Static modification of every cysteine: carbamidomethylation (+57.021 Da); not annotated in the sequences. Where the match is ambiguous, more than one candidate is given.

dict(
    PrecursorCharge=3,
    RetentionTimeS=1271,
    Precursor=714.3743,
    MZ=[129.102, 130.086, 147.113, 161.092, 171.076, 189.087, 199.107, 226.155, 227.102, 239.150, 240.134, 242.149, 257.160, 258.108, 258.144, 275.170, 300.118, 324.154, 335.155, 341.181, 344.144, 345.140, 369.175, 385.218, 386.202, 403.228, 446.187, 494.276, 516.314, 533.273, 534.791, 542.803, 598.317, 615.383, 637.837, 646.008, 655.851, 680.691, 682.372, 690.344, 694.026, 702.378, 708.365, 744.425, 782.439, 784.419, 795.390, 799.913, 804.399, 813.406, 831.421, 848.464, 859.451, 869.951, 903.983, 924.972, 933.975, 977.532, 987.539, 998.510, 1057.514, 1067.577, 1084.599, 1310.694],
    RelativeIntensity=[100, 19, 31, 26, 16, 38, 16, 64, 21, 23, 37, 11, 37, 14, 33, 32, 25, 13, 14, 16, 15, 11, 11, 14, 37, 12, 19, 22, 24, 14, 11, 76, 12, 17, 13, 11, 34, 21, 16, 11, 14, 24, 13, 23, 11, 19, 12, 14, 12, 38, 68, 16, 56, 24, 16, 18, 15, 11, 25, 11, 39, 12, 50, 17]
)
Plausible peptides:
#1 TSEQKKEPEPKDEVLQQK - secure
Error: -0.0 ppm | From protein: Microtubule-associated protein 1A (MAP1A, P78559) | Location: 1353-1370 | Protein's organism: Homo sapiens | Residues whose order the peaks leave open: E3-Q4, P8-E9
Fragment ions: y1-H2O = 129.102, y1-NH3 = 130.086, y1 = 147.113, a2 = 161.092, b2-H2O = 171.076, b2 = 189.087, internal-EP-CO = 199.107, internal-PK = 226.155, internal-EP = 227.102, internal-LQ = 242.149, y2-H2O = 257.160, internal-EQ = 258.108, y2-NH3 = 258.144, y2 = 275.170, b3-H2O = 300.118, internal-PEP = 324.154, internal-PKD = 341.181, internal-DEV = 344.144, internal-SEQ = 345.140, y3-H2O = 385.218, y3-NH3 = 386.202, y3 = 403.228, b4 = 446.187, y8^2+ = 494.276, y4 = 516.314, y9^2+ = 542.803, y10-H2O^2+ = 598.317, y5 = 615.383, y11^2+ = 655.851, y17^3+ = 680.691, internal-PKDEVL = 682.372, b12-H2O^2+ = 690.344, b6 = 702.378, parent-H2O^3+ = 708.365, y6 = 744.425, y13^2+ = 784.419, b14-H2O^2+ = 804.399, b14^2+ = 813.406, b7 = 831.421, y14^2+ = 848.464, y7 = 859.451, b15^2+ = 869.951, y15-NH3^2+ = 903.983, b16-H2O^2+ = 924.972, b16^2+ = 933.975, y8 = 987.539, b9 = 1057.514, y9-NH3 = 1067.577, y9 = 1084.599, y11 = 1310.694

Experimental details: Sample: Homo sapiens. Recorded for this sample: clinical group: histologically normal; time: adult; material: frontal cortex; extract: basic reversed-phase peptide fractionation; method: basic reversed-phase fractionation, LTQ Orbitrap Elite; fraction: 03. enzyme=trypsin. These are HCD spectra.